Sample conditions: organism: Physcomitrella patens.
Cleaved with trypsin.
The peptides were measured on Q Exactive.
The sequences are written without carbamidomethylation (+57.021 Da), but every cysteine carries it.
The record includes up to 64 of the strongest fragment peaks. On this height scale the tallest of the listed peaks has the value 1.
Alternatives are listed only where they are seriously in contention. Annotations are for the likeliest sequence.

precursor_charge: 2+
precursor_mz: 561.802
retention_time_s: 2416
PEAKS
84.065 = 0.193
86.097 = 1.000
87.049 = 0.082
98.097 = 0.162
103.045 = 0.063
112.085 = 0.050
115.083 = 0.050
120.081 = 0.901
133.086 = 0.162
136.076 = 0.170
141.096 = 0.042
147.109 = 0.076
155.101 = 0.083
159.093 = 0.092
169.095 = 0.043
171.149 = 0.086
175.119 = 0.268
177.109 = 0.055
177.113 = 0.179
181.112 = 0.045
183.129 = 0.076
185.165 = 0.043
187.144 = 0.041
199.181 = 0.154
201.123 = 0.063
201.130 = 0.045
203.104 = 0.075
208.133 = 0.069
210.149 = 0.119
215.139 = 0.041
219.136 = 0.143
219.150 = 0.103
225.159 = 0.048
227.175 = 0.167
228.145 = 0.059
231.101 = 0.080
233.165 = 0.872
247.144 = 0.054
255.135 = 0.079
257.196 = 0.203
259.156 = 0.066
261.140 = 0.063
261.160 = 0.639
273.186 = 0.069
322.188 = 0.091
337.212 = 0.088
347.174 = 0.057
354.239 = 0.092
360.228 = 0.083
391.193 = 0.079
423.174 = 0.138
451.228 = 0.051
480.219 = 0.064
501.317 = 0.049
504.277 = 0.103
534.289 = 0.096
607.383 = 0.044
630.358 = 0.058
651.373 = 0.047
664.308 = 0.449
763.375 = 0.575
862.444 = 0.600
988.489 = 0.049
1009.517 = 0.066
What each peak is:
- 175.12: y1
- 391.19: y3
- 504.28: y4
- 664.31: y5
- 763.38: y6
- 862.44: y7
- 1009.52: y8
- 261.16: b2
- 360.23: b3
- 233.17: a2
- 201.12: internal LS
- 219.15: internal FV-CO
- 247.14: internal FV
- 86.10: imm(L/I)
- 120.08: imm(F)
Plausible peptides:
1. LFVVCLSER: 99%
Theoretical neutral mass: 1121.5903 Da | Share of listed intensity explained: 58% | Bond coverage: 7 of 8 | From protein: Pre-mRNA cleavage factor Im 25 kDa subunit (LOC112285835, A0A2K1K617) | Stretches of unproven order: S7-E8